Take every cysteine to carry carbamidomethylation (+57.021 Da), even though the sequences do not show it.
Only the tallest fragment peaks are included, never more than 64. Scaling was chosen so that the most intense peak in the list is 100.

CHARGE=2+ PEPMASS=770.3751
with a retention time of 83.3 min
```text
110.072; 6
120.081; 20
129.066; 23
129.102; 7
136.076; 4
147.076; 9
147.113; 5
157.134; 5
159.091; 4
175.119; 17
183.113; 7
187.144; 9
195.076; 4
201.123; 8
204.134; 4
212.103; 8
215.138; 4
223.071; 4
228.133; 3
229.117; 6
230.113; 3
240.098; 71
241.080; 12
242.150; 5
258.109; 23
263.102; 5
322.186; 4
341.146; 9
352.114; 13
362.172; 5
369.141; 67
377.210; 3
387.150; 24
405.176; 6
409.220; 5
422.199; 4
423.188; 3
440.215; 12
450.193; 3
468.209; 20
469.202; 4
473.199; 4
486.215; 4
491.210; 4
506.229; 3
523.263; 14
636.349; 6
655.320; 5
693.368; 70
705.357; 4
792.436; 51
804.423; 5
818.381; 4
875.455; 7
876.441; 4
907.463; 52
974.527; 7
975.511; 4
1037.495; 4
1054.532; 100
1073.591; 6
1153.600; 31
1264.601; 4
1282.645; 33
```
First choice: EQEVFDVGLNSFR (99%)
Modified residues: none | Theoretical neutral mass: 1538.7365 Da | Mass error: -0.6 ppm | Backbone bonds with an ion: 11 of 12 | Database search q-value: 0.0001 | Measured neutral mass: 1538.736 Da | Residues the ladder does not order: E1-Q2
Fragment annotation:
175.119 → y1
322.186 → y2
409.220 → y3
523.263 → y4
636.349 → y5
693.368 → y6
792.436 → y7
907.463 → y8
1054.532 → y9
1153.600 → y10
1282.645 → y11
258.109 → b2
387.150 → b3
486.215 → b4
240.098 → b2-18
241.080 → b2-17
369.141 → b3-18
468.209 → b4-18
230.113 → a2
201.123 → int(EV-28)
228.133 → int(LN)
229.117 → int(EV)
263.102 → int(FD)
362.172 → int(VFD)
120.081 → immonium F

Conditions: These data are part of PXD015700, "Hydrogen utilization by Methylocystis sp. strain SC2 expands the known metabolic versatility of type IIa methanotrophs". Source organism: Methylocystis hydrogenophila. Sample conditions: strain: SC2; material: cells. Enzyme: trypsin. Acquisition was done on Q Exactive.